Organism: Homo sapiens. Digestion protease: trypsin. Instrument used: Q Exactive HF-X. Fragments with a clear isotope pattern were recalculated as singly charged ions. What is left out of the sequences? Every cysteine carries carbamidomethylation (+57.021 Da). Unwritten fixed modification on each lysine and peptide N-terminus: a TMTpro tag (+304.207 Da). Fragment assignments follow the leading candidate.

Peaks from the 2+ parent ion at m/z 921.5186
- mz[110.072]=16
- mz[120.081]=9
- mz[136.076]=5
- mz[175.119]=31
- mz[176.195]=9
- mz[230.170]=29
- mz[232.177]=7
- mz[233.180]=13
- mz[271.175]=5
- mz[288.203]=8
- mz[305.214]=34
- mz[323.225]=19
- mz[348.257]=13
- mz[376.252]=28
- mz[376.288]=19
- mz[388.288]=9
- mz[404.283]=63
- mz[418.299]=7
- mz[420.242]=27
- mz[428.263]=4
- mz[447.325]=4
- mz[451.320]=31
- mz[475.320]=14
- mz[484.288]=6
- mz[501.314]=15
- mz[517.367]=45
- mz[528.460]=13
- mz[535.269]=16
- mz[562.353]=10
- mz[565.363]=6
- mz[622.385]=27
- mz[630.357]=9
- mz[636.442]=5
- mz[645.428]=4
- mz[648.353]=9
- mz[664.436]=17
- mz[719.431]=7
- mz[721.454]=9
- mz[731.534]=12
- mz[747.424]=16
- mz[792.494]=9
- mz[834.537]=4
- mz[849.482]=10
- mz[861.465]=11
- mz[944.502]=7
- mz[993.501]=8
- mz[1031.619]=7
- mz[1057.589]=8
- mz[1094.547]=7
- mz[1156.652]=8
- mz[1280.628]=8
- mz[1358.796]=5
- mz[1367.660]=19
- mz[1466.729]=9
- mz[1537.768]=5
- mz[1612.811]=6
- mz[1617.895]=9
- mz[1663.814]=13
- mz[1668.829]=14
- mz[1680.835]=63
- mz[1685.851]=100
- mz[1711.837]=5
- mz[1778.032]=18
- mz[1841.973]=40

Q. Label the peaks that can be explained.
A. y1 +K (451.320), y2 +N (565.363), y3 +G (622.385), y4 +V (721.454), y5 +L (834.537), b1 +N(deam) (420.242), b2 +D (535.269), b3 +I (648.353), b4 +V (747.424), b5 +N (861.465), y7-CH4SO (1031.619), y10-CH4SO (1358.796), b6-CH4SO (944.502), b7-CH4SO (1057.589), b8-CH4SO (1156.652), a4 (719.431), intact tag (305.214)

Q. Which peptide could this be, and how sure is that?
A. N(deam)DIVNM(ox)LVGNK - 99%